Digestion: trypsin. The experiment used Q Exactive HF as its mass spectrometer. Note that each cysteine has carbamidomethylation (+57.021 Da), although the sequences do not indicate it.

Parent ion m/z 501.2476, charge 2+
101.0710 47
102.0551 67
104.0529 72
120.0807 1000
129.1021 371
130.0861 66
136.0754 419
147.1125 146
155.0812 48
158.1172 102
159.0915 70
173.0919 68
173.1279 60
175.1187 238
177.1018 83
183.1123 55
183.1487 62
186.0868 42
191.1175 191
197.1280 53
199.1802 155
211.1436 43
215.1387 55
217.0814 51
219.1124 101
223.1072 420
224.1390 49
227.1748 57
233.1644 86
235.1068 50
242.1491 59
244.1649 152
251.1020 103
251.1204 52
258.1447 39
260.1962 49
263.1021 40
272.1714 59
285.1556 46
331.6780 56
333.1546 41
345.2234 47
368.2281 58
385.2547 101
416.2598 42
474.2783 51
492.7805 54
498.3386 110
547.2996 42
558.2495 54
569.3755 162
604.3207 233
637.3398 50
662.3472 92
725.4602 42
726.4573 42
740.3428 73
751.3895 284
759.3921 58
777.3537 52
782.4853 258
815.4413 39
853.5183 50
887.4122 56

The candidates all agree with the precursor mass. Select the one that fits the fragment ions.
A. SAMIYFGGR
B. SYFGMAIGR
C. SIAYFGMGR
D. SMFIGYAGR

B, which is SYFGMAIGR. Compare the matched b and y ions: 1 for A, 7 for B, 1 for C and 1 for D.

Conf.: 0.99
Assignments: Imm-M (104.0529); Imm-F (120.0807); Imm-Y (136.0754); y1 (175.1187); a2 (223.1072); internal-AIG (242.1491); b2 (251.1020); y3 (345.2234); y4 (416.2598); y5 (547.2996); y6 (604.3207); y7 (751.3895)
Probable co-eluting peptide: FAGGVAIPLR/2 at m/z 500.80, with b2 (219.1124); b4 (333.1546); y3 (385.2547); y4 (498.3386); y5 (569.3755); y7 (725.4602); y8 (782.4853); y9 (853.5183)